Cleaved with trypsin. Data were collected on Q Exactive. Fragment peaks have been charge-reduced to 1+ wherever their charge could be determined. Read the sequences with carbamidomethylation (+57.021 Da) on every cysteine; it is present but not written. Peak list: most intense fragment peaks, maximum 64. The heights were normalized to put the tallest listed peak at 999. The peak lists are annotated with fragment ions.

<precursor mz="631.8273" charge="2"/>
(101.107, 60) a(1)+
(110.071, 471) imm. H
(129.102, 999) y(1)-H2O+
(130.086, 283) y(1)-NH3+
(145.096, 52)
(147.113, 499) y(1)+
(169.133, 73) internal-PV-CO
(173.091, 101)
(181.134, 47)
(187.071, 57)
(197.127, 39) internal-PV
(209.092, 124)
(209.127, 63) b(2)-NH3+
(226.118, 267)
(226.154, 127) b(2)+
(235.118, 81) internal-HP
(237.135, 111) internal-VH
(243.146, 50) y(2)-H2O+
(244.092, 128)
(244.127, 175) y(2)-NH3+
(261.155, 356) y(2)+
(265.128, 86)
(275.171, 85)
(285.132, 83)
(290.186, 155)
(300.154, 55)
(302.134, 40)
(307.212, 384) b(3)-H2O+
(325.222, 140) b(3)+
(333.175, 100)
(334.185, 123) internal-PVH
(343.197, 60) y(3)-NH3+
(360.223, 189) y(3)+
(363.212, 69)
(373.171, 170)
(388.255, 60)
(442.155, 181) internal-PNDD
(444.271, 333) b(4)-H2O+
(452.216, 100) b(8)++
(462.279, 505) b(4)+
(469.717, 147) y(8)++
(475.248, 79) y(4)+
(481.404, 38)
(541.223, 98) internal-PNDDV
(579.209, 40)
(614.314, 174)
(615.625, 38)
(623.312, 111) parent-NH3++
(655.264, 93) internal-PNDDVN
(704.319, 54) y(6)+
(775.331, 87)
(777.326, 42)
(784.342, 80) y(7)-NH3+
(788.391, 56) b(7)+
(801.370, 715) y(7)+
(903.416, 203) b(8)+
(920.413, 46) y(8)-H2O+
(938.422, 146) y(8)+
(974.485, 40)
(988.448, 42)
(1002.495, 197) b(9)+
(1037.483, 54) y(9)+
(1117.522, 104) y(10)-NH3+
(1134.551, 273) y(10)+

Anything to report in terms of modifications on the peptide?
No modification to report.

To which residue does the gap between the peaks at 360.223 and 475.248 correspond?
The peaks are 115.025 apart, matching aspartate (D) with residue mass 115.027.

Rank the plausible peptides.
#1 KPVHPNDDVNK	almost certain